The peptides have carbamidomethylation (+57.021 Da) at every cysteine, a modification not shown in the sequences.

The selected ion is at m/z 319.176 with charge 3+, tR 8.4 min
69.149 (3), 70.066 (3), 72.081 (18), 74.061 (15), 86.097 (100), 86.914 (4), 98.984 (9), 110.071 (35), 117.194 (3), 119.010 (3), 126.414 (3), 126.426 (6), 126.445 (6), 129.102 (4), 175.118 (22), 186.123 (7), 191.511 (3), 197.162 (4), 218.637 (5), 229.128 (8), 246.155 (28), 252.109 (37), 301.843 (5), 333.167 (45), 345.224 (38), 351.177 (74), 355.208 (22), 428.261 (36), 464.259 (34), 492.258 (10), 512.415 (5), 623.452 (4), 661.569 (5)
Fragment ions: 86.097 L/I immonium; 351.177 b3; 333.167 b3-H2O; 345.224 y3; 252.109 b2; 428.261 y4-CH4SO; 110.071 H immonium; 464.259 b4; 246.155 y2; 175.118 y1; 72.081 V immonium; 492.258 y4; 229.128 y2-NH3
Likeliest peptide: HNVIM(+15.99)VAR (prob. 99%)
Modified residues: oxidation on M5; Chemical formula: C40H70N14O11S; Monoisotopic mass: 954.5069 Da; Share of listed intensity explained: 80%; Bonds covered: 6 of 7; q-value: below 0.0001; Protein match: Uncharacterized protein (SMACR_05462, A0A8S8ZMA1); Measured neutral mass: 954.506 Da

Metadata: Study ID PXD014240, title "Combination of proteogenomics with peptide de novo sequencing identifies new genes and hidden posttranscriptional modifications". Sample: Sordaria macrospora. Proteogenomics study refining the genome annotation of the model fungus Sordaria macrospora by combining database searches, six-frame translation and de novo peptide sequencing. Wild-type mycelium was grown in different media (BMM, CM, SWG) and for different times (2 to 7 days) to cover developmental and physiological states, including detection of A-to-I RNA editing events. Experimental condition: strain: R19027 (wild type); genotype: wild type; genome: PRJNA391581; material: mycelium; time: 7 days; medium: BMM liquid medium; method: trypsin digestion, pH 8. Proteolysis was carried out with trypsin.